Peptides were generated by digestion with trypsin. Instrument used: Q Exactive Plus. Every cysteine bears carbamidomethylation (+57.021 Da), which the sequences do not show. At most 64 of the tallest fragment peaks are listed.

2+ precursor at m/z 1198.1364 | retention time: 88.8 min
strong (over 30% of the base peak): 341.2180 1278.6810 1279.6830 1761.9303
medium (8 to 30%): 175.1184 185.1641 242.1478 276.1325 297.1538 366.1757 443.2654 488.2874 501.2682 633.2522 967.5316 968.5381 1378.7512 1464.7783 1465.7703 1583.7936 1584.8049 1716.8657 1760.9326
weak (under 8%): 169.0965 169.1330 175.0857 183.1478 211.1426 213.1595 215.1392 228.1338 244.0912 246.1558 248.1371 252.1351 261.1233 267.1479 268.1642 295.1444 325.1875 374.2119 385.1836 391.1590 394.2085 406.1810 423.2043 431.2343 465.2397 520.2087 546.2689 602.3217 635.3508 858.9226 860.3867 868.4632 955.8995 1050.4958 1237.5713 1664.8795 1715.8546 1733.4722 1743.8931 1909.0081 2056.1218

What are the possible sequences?
1. VIQFFPAQSVPVDVYAFIQAR [highly likely, 90%]

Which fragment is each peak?
175.1184 → y1
246.1558 → y2
374.2119 → y3
868.4632 → y7
967.5316 → y8
1278.6810 → y11
1464.7783 → y13
1760.9326 → y16
213.1595 → b2
341.2180 → b3
488.2874 → b4
635.3508 → b5
1761.9303 → b16
1909.0081 → b17
1743.8931 → b16-18
185.1641 → a2
169.0965 → int(PA)
242.1478 → int(IQ)
248.1371 → int(QF-28)
267.1479 → int(FF-28)
276.1325 → int(QF)
295.1444 → int(FF)
297.1538 → int(PAQ)
423.2043 → int(QFF)
968.5381 → y8 isotope
1465.7703 → y13 isotope

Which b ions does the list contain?
b2, b3, b4, b5, b16 and b17.

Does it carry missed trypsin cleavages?
There are none.

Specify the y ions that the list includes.
y1, y2, y3, y7, y8, y11, y13 and y16.